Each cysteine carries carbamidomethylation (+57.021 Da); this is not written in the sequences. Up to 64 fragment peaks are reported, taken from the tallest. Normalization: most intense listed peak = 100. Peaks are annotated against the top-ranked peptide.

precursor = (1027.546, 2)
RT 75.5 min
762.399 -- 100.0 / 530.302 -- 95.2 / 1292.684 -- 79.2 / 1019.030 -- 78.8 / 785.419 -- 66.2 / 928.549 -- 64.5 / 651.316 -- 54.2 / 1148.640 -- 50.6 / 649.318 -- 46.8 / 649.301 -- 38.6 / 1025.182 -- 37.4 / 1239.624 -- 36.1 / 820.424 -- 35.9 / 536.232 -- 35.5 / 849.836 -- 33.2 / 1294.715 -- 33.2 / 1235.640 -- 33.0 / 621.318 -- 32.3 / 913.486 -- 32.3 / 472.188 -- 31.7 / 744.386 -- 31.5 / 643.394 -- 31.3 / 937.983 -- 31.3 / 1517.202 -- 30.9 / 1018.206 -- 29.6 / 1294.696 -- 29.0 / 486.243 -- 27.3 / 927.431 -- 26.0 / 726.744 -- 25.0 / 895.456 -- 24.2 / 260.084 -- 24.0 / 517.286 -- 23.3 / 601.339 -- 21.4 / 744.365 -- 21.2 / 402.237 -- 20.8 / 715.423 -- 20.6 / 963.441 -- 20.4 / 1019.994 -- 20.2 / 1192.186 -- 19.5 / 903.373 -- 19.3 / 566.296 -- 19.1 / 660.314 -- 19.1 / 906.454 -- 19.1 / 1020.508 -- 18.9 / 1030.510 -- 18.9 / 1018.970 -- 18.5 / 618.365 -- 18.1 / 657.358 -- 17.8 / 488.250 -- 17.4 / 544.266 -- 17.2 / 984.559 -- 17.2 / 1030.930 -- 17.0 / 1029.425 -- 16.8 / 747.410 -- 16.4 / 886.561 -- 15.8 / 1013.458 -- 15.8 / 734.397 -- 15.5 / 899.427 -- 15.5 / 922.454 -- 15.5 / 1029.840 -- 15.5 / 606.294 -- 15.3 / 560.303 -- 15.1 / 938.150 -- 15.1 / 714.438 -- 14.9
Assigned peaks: 530.302 = y4, 643.394 = y5, 928.549 = y8, 1148.640 = y10, 1292.684 = y12, 913.486 = y17²⁺, 649.318 = b6, 762.399 = b7, 906.454 = b9, 1239.624 = b12, 744.386 = b7-H2O, 621.318 = a6, 1019.030 = precursor-NH3²⁺
Proposed peptides: {"IDSGLYLGSGYLTAIQNLR": "95%"}
Molecular formula: C92H148N24O29
Residues whose order the peaks leave open: I1-D2, S3-Y6, G8-S9, G10-Y11, T13-A14, Q16-R19

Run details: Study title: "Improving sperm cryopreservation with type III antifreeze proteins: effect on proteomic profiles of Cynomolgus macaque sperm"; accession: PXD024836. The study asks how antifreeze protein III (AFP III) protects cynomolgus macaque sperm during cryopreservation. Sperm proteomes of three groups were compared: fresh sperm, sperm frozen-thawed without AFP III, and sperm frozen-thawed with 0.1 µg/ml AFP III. Experimental condition: organism: Macaca fascicularis; material: sperm. Proteins were digested with trypsin. Instrument of acquisition: timsTOF Pro.